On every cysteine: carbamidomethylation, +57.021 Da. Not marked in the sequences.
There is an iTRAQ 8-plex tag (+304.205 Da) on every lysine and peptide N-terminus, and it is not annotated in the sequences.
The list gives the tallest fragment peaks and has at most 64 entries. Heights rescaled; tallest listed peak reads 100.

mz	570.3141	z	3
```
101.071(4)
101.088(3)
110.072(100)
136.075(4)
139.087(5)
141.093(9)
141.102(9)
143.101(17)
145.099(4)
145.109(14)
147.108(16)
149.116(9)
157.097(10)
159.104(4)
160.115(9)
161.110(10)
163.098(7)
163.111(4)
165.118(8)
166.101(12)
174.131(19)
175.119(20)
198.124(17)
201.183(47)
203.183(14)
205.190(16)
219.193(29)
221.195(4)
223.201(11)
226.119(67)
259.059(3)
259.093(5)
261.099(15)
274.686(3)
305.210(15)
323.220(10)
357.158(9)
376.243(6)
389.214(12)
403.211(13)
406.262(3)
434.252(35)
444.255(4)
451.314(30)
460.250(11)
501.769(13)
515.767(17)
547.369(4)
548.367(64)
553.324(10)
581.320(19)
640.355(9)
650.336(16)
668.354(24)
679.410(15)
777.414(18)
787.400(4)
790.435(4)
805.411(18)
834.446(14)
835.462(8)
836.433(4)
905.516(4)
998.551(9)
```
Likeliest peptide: not identified
Neutral mass: 1707.920 Da

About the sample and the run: The sample was digested using trypsin. Spectra from Q Exactive.